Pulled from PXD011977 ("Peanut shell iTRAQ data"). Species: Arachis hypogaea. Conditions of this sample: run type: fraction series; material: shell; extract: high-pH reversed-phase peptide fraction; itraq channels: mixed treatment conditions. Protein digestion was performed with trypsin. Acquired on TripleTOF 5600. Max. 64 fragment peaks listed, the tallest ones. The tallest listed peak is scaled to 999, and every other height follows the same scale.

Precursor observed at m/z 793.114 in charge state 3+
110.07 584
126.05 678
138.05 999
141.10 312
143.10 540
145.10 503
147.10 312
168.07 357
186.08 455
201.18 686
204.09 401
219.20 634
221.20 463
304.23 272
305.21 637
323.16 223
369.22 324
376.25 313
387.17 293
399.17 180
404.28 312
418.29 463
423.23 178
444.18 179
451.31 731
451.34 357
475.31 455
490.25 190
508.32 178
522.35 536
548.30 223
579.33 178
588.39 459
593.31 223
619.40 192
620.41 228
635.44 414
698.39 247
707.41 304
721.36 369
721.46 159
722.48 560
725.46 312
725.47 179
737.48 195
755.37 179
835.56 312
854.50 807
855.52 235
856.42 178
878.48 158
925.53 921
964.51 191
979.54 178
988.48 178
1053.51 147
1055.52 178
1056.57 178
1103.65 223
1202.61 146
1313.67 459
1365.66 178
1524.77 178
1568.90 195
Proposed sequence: [+304.2054]-VAIHEAMEQQTISIAK[+304.2054]
P(correct): 99%
Alternative assignments: none
PTMs: an iTRAQ 8-plex tag on the N-terminus and an iTRAQ 8-plex tag on K16
Molecular formula: C90[13C]14H177N27[15N]2O31S
Calculated monoisotopic mass: 2376.3296 Da
Intensity explained: 40%
Measured neutral mass: 2376.320 Da
Residues whose order the peaks leave open: none
Explained peaks:
451.31: y1 +K[+304.2054]
522.35: y2 +A
635.44: y3 +I
722.48: y4 +S
835.56: y5 +I
418.29: y5(2+)
404.28: b1 +[+304.2054]-V
475.31: b2 +A
588.39: b3 +I
725.46: b4 +H
854.50: b5 +E
925.53: b6 +A
1056.57: b7 +M
593.31: b8(2+) +E
1313.67: b9 +Q
721.36: b10(2+) +Q
1524.77: b11-H2O
110.07: immonium H
305.21: whole tag